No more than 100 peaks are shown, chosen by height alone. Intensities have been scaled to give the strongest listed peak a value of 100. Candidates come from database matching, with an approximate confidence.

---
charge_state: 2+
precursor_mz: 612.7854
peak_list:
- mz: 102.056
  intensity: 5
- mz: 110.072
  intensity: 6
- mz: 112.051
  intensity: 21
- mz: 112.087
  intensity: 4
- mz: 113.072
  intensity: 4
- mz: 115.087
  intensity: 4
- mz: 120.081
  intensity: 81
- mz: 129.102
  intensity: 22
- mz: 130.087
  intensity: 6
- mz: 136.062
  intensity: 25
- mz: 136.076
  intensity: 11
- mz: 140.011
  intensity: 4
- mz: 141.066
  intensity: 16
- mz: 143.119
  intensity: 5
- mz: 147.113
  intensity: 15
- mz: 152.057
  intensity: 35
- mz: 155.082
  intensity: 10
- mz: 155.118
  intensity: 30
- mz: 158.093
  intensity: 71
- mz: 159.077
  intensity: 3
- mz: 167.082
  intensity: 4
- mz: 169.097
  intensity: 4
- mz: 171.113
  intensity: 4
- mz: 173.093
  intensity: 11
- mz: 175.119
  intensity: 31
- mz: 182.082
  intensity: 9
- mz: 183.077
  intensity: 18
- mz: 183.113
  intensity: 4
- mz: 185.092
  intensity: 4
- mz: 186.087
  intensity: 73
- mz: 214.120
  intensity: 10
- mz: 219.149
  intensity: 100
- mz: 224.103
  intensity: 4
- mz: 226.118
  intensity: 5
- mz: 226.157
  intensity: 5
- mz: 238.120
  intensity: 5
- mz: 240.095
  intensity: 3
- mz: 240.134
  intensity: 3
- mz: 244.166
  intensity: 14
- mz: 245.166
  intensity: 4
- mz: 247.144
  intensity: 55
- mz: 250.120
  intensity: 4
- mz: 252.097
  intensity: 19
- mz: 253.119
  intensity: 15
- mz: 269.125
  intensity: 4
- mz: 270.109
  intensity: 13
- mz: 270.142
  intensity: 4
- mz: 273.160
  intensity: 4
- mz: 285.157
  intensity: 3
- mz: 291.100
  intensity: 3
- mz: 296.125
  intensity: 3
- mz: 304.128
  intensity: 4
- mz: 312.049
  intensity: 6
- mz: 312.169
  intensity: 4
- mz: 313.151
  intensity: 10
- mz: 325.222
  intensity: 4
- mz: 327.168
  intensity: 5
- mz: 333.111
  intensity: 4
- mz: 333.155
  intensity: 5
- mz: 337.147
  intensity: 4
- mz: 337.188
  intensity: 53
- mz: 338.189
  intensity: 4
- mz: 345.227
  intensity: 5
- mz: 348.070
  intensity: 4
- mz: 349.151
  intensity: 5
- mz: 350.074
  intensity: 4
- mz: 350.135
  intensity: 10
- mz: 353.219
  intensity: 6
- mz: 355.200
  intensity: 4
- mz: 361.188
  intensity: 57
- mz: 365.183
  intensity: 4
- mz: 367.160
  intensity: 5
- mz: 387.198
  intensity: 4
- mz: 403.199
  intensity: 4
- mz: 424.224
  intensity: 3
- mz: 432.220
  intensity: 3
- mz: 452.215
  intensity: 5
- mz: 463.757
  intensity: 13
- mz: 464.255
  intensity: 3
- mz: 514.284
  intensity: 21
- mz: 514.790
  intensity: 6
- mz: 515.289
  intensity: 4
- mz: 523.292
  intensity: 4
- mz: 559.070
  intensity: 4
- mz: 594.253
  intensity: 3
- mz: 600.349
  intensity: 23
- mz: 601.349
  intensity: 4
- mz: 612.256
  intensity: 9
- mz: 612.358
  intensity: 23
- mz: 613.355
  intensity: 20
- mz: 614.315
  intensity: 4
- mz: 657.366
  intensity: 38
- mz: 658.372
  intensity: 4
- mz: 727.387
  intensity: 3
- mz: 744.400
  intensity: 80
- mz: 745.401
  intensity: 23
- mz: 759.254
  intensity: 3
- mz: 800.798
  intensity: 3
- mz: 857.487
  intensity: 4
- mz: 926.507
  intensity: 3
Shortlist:
1. EAS(ph)ISGPASGLR - 99%
Calculated mass: 1223.5547 Da
Precursor error: +1.2 ppm
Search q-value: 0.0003
Protein match: SAH-3 (sah-3, Q7S313)
Position in protein: 605-616
Organism: Neurospora crassa
Marked peaks: 102.056 -> a1, 112.087 -> imm(R-NH3), 158.093 -> y1-NH3, 173.093 -> a2, 175.119 -> y1, 183.077 -> b2-H2O, 226.118 -> internal-GPA, 270.109 -> b3-H3PO4, 313.151 -> internal-SGPA, 345.227 -> y3, 350.074 -> b3-H2O, 355.200 -> internal-ISGP, 463.757 -> y10-H3PO4^2, 464.255 -> y10-H3PO4^2 isotope, 600.349 -> y6, 601.349 -> y6 isotope, 657.366 -> y7, 658.372 -> y7 isotope, 744.400 -> y8, 745.401 -> y8 isotope, 857.487 -> y9, 926.507 -> y10-H3PO4

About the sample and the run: The material is from Neurospora crassa. Sample details: strain: FGSC 2489; genotype: wild type; medium: Vogel's salts, pre-grown on 2% sucrose; treatment: cellobiose; dose: 0.5%; time: 2 minute; extract: IMAC phosphopeptide enrichment. Protein cleavage by trypsin. Mass spectrometer used: Q Exactive.